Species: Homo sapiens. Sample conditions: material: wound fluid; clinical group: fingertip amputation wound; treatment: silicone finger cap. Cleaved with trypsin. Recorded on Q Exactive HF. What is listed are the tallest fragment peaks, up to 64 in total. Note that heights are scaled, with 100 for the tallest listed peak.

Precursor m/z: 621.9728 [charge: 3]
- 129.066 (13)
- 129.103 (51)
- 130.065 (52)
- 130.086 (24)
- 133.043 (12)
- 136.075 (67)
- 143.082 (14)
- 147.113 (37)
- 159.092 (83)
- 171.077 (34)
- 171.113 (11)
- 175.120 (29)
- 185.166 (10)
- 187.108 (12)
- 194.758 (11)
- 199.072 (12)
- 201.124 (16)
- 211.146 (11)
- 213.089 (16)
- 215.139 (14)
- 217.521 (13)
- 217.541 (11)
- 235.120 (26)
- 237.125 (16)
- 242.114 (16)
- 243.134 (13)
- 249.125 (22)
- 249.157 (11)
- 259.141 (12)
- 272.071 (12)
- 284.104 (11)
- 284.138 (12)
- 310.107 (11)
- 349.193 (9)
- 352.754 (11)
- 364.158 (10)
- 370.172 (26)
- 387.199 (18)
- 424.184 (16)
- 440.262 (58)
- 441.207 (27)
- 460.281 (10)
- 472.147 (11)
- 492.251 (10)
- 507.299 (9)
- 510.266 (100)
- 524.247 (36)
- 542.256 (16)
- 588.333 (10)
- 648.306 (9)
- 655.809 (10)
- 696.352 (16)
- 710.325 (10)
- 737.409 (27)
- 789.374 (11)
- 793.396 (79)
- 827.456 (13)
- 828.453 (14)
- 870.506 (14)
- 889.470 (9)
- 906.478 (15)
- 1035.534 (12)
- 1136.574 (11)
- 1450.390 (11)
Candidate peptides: {"[Delta:H(2)C(2)]-SGAQATWTELPWPHEK": "high"}
Modified residues: an acetaldehyde adduct on the N-terminus
Precursor error: +0.8 ppm
Matched intensity: 54%
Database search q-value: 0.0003
Protein match: Hemopexin (HPX, P02790)
Organism: Homo sapiens
Precursor neutral mass: 1862.897 Da
Identified fragments: internal-GA 129.066, y1-H2O 129.103, y1-NH3 130.086, a2 143.082, y1 147.113, imm. W 159.092, b2 171.077, internal-LP 211.146, internal-EL-CO 215.139, internal-PH 235.120, b3 242.114, internal-EL 243.134, internal-PW 284.138, b4 370.172, b5-NH3 424.184, b5 441.207, y4-H2O 492.251, y4 510.266, b6-H2O 524.247, b6 542.256, y5 696.352, b7-H2O 710.325, y6 793.396, y7-NH3 889.470, y7 906.478, y8 1035.534, y9 1136.574